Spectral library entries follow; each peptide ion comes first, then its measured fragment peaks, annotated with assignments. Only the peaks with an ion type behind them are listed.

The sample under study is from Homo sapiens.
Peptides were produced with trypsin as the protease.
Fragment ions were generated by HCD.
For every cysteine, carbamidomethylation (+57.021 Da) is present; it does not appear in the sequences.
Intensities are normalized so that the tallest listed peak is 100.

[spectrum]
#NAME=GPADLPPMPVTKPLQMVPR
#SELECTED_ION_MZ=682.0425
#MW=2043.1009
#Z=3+
127.09 8 "a2"
155.08 13 "b2"
169.10 2 "PA internal"
183.15 4 "LP-CO internal"
195.11 1 "PP internal"
198.12 1 "a3"
201.12 5 "VT internal"
211.14 4 "LP internal"
226.12 9 "b3"
229.12 5 "DL internal"
230.15 2 "TK internal"
272.17 2 "y2"
284.12 13 "PAD internal"
323.14 3 "b4-H2O"
326.15 3 "PPM internal"
341.15 16 "b4"
420.74 2 "y7 2+"
426.24 14 "a5"
436.22 4 "b5-H2O"
454.23 20 "b5"
633.37 9 "y11 2+"
676.37 2 "precursor-NH3 3+"
698.89 2 "y12 2+"
699.40 2 "y12 2+ M+1"
747.42 10 "y13 2+"
787.44 2 "y14-NH3 2+"
795.95 100 "y14 2+"
840.48 6 "y7"
852.49 5 "y15 2+"
910.00 5 "y16 2+"
945.52 4 "y17 2+"
1069.62 2 "y9"
1265.74 5 "y11"
Confidence: 99%

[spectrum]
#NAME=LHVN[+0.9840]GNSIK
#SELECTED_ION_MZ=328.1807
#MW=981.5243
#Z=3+
110.07 17 "imm. H"
129.10 20 "y1-H2O"
130.09 33 "y1-NH3"
147.11 50 "y1"
174.12 5 "y3 2+"
209.14 7 "HV-CO internal"
222.63 5 "y4-NH3 2+"
223.15 9 "a2"
233.13 7 "b4 2+"
237.13 10 "HV internal"
251.15 100 "b2"
260.20 17 "y2"
261.64 5 "b5 2+"
347.23 39 "y3"
350.22 50 "b3"
352.16 6 "HVN[+0.9840] internal"
409.18 6 "HVN[+0.9840]G internal"
426.71 12 "y8-NH3 2+"
427.21 13 "y8-NH3 2+ M+1"
444.24 21 "y4-NH3"
461.27 9 "y4"
465.24 9 "b4"
501.27 37 "y5-NH3"
518.29 5 "y5"
522.27 19 "b5"
616.29 10 "y6-NH3"
636.31 5 "b6"
Confidence: 99%

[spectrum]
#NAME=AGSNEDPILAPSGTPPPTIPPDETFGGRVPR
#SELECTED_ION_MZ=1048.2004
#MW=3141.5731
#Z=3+
202.08 2 "SN internal"
216.10 2 "b3"
312.13 2 "b4-H2O"
324.23 2 "PIL internal"
330.14 3 "b4"
359.12 2 "NED internal"
395.27 4 "PILA internal"
442.16 3 "b5-NH3"
446.15 2 "SNED internal"
459.18 6 "b5"
506.30 2 "PPPTI internal"
509.78 2 "y9 2+"
556.20 4 "b6-H2O"
557.18 4 "b6-NH3"
574.21 22 "b6"
615.82 3 "y11 2+"
655.83 2 "y12-NH3 2+"
664.34 95 "y12 2+"
720.88 3 "y13 2+"
756.35 2 "a8"
766.34 2 "b8-H2O"
767.33 3 "b8-NH3"
784.35 10 "b8"
819.93 4 "y15 2+"
868.46 3 "y16 2+"
868.97 4 "y16 2+ M+1"
869.44 2 "a9"
879.42 2 "b9-H2O"
880.41 4 "b9-NH3"
897.43 14 "b9"
916.99 34 "y17 2+"
950.46 5 "b10-H2O"
951.44 7 "b10-NH3"
967.51 3 "y18 2+"
968.47 26 "b10"
996.02 2 "y19 2+"
996.52 3 "y19 2+ M+1"
1018.55 3 "y9"
1039.54 2 "y20 2+"
1042.53 4 "precursor-NH3 3+"
1079.06 3 "y21-H2O 2+"
1088.06 100 "y21 2+"
1123.58 41 "y22 2+"
1180.12 20 "y23 2+"
1236.67 2 "y24 2+"
1285.19 34 "y25 2+"
1292.62 2 "b14-H2O"
1310.62 8 "b14"
1342.71 8 "y26 2+"
1407.23 2 "y27 2+"
1815.91 4 "b19"
Confidence: 99%

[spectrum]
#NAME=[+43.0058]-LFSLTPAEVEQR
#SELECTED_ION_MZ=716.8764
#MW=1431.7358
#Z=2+
120.08 19 "imm. F"
129.10 19 "a1"
157.10 20 "b1"
158.09 4 "y1-NH3"
175.12 16 "y1"
215.14 6 "LT internal"
235.11 4 "FS internal"
298.14 7 "PAE internal"
302.17 8 "SLT internal"
303.18 16 "y2"
304.17 24 "b2"
330.18 16 "FSL-H2O internal"
348.19 4 "FSL internal"
373.19 46 "b3-H2O"
391.20 11 "b3"
397.21 3 "PAEV internal"
414.71 11 "y7 2+"
432.22 3 "y3"
449.24 4 "FSLT internal"
486.27 10 "b4-H2O"
512.78 4 "y9-H2O 2+"
531.29 11 "y4"
660.34 3 "y5"
731.37 6 "y6"
811.40 5 "y7-NH3"
828.42 100 "y7"
929.47 45 "y8"
1024.55 7 "y9-H2O"
1042.56 10 "y9"
1129.58 19 "y10"
Confidence: 99%